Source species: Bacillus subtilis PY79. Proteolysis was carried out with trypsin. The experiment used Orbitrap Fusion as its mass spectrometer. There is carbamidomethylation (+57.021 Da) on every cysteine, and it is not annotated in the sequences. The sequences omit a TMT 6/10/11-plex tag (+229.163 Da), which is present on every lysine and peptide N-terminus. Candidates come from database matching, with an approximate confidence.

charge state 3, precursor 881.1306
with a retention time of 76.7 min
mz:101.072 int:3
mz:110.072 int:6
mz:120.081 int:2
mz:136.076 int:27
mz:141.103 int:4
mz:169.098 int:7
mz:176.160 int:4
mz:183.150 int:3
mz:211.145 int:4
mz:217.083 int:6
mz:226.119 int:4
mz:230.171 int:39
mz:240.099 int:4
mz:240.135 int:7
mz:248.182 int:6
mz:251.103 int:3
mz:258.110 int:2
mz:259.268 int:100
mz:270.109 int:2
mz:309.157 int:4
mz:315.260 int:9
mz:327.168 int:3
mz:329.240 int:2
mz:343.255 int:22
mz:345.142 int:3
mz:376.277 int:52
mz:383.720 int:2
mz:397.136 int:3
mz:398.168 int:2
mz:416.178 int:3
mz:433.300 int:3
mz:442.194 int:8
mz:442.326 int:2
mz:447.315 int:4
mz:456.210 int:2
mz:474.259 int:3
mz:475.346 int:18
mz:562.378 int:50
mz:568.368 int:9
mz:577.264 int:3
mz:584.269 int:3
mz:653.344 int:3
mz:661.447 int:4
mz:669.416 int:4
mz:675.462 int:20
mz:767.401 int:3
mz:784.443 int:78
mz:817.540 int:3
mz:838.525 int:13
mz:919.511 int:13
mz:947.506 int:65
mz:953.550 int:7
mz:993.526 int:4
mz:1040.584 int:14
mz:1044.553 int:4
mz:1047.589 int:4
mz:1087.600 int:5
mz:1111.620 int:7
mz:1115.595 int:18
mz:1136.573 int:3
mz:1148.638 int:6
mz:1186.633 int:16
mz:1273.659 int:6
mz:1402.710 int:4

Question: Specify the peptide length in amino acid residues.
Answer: Peptide length = 20 residues.

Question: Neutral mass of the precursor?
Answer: Evaluating 3 × (m/z − 1.00728) gives 2640.370 Da.

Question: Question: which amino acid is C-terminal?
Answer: That is lysine (K).

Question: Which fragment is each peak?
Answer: 376.277 -> y1 +K, 475.346 -> y2 +V, 562.378 -> y3 +S, 675.462 -> y4 +I, 838.525 -> y5 +Y, 953.550 -> y6 +D, 1040.584 -> y7 +S, 1111.620 -> y8 +A, 343.255 -> b1 +L, 568.368 -> b3 +PQ, 669.416 -> b4 +T, 784.443 -> b5 +D, 947.506 -> b6 +Y, 1044.553 -> b7 +P, 1115.595 -> b8 +A, 1186.633 -> b9 +A, 1273.659 -> b10 +S, 1402.710 -> b11 +E, 315.260 -> a1, 919.511 -> a6, 1087.600 -> a8, 141.103 -> int(PA-CO), 169.098 -> int(PA), 217.083 -> int(TD), 226.119 -> int(PQ), 240.099 -> int(EQ-H2O), 240.135 -> int(PAA), 258.110 -> int(EQ), 309.157 -> int(PQT-H2O), 327.168 -> int(PQT), 345.142 -> int(QTD), 416.178 -> int(ASEQ), 442.194 -> int(PQTD), 456.210 -> int(PAASE), 584.269 -> int(PAASEQ), 101.072 -> immonium Q, 136.076 -> immonium Y, 230.171 -> whole tag

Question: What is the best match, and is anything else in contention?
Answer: LPQTDYPAASEQASDYISVK
Certainty: high